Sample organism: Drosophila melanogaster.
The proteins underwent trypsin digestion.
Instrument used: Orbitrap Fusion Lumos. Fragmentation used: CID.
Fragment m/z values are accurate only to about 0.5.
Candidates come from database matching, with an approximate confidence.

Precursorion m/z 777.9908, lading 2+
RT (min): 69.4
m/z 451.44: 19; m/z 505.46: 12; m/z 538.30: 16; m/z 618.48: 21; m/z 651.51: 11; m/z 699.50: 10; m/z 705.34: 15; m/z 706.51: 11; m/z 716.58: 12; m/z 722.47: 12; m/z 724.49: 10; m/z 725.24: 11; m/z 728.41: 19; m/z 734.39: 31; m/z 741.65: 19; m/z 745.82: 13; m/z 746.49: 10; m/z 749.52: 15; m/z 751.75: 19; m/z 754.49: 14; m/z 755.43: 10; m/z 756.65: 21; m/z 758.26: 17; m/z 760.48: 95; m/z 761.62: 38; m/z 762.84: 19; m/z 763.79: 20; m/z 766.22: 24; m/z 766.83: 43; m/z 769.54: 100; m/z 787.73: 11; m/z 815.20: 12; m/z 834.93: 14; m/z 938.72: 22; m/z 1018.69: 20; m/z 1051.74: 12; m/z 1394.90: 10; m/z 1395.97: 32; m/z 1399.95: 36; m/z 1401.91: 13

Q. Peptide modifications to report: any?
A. Yes. Present: a TMTpro tag on the N-terminus and a TMTpro tag on K9.

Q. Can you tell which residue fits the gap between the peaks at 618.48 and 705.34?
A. Here the gap is 86.86, a match for serine (S) with its residue mass of 87.03.

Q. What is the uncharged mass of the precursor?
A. 1553.967 Da = 2 × (m/z − 1.00728).

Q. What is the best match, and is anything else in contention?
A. (+304.21)-TVISQALSK(+304.21)
P(correct): 99%
Lower-ranked matches: nothing close

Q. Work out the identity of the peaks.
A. 451.44 is y(1)+, 538.30 is y(2)+, 651.51 is y(3)+, 722.47 is y(4)+, 505.46 is b(2)+, 618.48 is b(3)+, 705.34 is b(4)+

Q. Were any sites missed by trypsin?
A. Zero missed sites.

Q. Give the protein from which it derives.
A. V-type proton ATPase catalytic subunit A isoform 1 (Vha68-1, P48602), residues 254 to 262; it is shared, with other genes numbering 2.

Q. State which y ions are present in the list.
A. y1, y2, y3 and y4.

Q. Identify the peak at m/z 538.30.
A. You are looking at y(2)+ at m/z 538.30, which corresponds to the last 2 residues (SK), charge 1+.